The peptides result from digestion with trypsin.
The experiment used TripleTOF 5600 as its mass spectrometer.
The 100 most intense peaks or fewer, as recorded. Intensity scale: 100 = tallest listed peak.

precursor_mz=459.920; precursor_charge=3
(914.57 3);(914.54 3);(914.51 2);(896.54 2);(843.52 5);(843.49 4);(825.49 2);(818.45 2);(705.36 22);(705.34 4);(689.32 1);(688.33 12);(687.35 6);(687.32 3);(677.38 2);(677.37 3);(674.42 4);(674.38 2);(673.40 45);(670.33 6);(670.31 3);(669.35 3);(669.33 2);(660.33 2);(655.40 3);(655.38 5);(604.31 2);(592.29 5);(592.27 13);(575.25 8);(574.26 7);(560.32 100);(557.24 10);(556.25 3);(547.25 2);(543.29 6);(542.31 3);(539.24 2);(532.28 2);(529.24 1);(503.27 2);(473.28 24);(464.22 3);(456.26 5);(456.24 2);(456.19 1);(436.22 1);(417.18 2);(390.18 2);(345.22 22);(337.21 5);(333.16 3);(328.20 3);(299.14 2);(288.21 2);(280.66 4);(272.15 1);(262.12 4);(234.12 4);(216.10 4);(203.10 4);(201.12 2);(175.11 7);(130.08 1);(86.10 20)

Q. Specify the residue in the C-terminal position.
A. It is arginine (R).

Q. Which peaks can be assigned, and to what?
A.
- imm(L/I), 86.10
- a2, 175.11
- b2, 203.10
- int(TN), 216.10
- int(NF-28), 234.12
- int(NF), 262.12
- y5-17^2, 272.15
- y5^2, 280.66
- y2, 288.21
- b3-18, 299.14
- y3-17, 328.20
- int(NFA), 333.16
- y6^2, 337.21
- y3, 345.22
- int(NFAG), 390.18
- a4, 436.22
- y4-17, 456.26
- b4, 464.22
- y4, 473.28
- y5-18, 542.31
- y5-17, 543.29
- y5, 560.32
- b6-18, 574.26
- b6-17, 575.25
- b6, 592.27
- y6-18, 655.38
- y6, 673.40
- a7, 677.37
- b7-18, 687.35
- b7-17, 688.33
- b7, 705.36
- b8, 818.45
- y8-18, 825.49
- y8, 843.49
- y9-18, 896.54
- y9, 914.54

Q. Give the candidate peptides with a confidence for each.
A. TTNFAGILSQGLR (confident, 99%)

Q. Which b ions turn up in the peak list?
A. b2, b4, b6, b7 and b8.

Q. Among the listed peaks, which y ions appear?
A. y2, y3, y4, y5, y6, y8 and y9.

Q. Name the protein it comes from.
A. Poly [ADP-ribose] polymerase 1 (PARP1, P09874), residues 866 to 878.

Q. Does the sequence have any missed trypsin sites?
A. None.